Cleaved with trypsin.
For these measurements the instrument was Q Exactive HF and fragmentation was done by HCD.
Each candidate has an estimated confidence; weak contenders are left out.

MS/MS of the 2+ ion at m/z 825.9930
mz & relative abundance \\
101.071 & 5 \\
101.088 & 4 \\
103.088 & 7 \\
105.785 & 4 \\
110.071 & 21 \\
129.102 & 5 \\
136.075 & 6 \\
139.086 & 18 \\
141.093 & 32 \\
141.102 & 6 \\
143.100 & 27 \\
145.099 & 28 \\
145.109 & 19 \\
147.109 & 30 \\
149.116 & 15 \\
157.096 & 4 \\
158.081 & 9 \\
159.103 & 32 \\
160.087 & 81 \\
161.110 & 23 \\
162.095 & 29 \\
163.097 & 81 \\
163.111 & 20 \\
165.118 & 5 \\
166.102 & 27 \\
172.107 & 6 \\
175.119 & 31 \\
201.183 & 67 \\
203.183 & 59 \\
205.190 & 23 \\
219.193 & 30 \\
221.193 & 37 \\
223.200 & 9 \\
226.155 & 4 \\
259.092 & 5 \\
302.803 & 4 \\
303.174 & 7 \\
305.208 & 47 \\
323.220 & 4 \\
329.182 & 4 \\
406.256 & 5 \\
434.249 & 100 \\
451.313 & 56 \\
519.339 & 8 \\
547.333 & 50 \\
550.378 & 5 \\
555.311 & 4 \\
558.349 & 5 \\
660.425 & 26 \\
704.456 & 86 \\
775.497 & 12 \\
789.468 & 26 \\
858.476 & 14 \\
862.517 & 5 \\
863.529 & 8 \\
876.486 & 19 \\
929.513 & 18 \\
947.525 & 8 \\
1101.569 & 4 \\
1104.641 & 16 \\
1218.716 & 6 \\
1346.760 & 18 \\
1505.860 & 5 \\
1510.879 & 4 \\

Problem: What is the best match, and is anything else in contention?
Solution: [+304.2054]-EILQ[+0.9840]SAPGVK[+304.2054]
Match confidence: 99%

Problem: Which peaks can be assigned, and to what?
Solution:
- whole tag, 305.208
- a_1, 406.256
- b_1, 434.249
- y_1, 451.313
- a_2, 519.339
- b_2, 547.333
- y_2, 550.378
- b_3, 660.425
- y_4, 704.456
- y_5, 775.497
- b_4, 789.468
- b_5-18, 858.476
- y_6, 862.517
- b_5, 876.486
- b_6-18, 929.513
- b_6, 947.525
- y_8, 1104.641

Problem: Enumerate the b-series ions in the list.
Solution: b1, b2, b3, b4, b5 and b6.

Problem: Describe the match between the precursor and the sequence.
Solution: The theoretical m/z is 825.9979, which gives an error of -6.0 ppm.

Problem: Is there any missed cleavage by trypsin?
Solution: It has none.

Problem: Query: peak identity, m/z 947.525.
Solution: What appears at m/z 947.525 is b_6, namely the first 6 residues (EILQSA), charge 1+.